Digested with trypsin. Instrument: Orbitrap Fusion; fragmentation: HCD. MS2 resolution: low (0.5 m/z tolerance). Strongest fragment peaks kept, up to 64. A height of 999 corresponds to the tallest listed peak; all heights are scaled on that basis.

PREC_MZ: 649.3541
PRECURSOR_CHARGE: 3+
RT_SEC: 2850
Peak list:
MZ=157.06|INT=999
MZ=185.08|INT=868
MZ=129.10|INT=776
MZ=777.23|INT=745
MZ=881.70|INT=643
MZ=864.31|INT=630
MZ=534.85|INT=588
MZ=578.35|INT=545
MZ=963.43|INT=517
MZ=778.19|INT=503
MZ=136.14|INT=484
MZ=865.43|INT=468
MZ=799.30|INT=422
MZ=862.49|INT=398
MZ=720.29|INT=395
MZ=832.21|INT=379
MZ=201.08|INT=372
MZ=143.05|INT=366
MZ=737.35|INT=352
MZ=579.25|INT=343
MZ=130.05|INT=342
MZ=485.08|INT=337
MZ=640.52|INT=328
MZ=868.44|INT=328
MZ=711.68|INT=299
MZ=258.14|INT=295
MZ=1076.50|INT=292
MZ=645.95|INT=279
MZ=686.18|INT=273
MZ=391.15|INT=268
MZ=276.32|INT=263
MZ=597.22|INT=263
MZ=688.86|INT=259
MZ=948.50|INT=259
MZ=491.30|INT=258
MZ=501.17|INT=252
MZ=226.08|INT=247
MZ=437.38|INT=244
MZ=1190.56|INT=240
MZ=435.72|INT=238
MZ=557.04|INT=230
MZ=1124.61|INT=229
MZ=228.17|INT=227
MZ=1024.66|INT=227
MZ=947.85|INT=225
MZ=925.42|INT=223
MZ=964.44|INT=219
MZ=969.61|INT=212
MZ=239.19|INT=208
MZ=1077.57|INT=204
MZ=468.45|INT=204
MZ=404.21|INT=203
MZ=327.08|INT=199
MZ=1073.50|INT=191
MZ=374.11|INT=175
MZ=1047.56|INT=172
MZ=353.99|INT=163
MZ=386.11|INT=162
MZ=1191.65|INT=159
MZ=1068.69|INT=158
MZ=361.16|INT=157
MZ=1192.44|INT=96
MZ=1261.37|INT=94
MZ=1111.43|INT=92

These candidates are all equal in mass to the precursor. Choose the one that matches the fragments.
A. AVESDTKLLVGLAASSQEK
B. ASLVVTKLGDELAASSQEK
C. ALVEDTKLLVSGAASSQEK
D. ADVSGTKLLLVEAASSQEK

C.

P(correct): 99%
Explained peaks: y1-H2O 129.10, a2 157.06, b2 185.08, y2-H2O 258.14, y3-H2O 386.11, y3 404.21, b8^2 435.72, y4 491.30, y5 578.35, b13-H2O^2 640.52, y7 720.29, y8 777.23, y16^2 832.21, y9 864.31, y17^2 881.70, y10 963.43, y10+i 964.44, y11 1076.50, y11+i 1077.57